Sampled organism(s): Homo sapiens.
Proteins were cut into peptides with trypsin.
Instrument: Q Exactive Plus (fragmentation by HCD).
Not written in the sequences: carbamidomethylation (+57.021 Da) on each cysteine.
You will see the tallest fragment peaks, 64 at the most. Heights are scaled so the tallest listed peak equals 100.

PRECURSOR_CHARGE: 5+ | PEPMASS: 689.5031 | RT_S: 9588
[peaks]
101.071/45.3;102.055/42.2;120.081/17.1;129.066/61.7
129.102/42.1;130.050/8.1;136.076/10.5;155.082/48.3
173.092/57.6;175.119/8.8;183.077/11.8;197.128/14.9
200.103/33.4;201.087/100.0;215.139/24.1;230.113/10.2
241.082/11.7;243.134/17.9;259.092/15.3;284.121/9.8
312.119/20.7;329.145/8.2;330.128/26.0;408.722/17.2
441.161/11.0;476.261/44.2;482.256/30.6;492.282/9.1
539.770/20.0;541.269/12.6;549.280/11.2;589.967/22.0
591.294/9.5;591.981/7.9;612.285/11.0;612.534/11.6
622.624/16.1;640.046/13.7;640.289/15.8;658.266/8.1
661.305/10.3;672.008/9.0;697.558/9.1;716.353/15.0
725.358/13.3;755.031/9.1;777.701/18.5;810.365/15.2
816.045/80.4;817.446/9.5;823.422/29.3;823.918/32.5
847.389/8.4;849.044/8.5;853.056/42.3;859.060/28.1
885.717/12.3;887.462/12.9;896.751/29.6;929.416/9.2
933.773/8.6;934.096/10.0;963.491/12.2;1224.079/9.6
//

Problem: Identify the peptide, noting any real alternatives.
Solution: GAAEEAELEDS(+79.97)DDEEKPVKQDDFPKDFGPR [99%]

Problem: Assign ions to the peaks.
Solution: 101.071 (a2) | 102.055 (imm(E)) | 120.081 (imm(F)) | 129.066 (b2) | 175.119 (y1) | 200.103 (b3) | 312.119 (int AEE-H2O) | 329.145 (b4) | 330.128 (int AEE) | 408.722 (y7(2+)) | 476.261 (y4) | 482.256 (y8(2+)) | 539.770 (y9(2+)) | 549.280 (y14(3+)) | 591.294 (y5) | 591.981 (y15(3+)) | 658.266 (b7) | 661.305 (y11(2+)) | 716.353 (y18(3+)) | 725.358 (y12(2+)) | 810.365 (y20(3+)) | 823.422 (y14(2+)) | 823.918 (y14(2+)+i) | 887.462 (y15(2+)) | 929.416 (y23(3+))